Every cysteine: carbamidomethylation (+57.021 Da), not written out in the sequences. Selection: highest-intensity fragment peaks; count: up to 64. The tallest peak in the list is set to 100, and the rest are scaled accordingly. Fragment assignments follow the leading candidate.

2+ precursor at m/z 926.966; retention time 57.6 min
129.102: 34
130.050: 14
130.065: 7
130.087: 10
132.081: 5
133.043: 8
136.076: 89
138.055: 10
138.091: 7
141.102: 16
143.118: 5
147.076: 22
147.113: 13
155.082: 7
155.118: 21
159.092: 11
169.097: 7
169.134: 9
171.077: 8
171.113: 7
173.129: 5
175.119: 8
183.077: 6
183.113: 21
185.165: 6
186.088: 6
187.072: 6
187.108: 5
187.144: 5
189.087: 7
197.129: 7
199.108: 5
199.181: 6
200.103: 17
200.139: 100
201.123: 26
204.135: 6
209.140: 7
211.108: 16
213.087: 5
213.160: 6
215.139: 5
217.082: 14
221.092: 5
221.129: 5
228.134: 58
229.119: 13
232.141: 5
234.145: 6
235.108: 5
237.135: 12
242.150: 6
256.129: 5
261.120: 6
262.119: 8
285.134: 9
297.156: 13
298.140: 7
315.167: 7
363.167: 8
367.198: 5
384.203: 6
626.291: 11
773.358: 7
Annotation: y1 +Q = 147.076, y3 +GG = 261.120, y6 +HVE = 626.291, y7 +F = 773.358, b2 +NL = 228.134, b3 +S = 315.167, y1-NH3 = 130.050, y2-H2O = 186.088, y2-NH3 = 187.072, b2-NH3 = 211.108, b3-H2O = 297.156, b3-NH3 = 298.140, a2 = 200.139, int. FHV = 384.203
Likeliest peptide: NLSTFSGFLLFHVEGGQ - good, 90%
Chemical formula: C86H125N21O25 | Intensity explained: 35% | Precursor neutral mass: 1851.917 Da | Order not fixed by the main ion series: N1-L2, T4-L10, H12-E14

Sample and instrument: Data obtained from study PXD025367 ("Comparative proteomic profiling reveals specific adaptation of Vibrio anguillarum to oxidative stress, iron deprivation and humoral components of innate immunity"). The proteins had been digested by trypsin. Instrument = Q Exactive; fragmentation = HCD.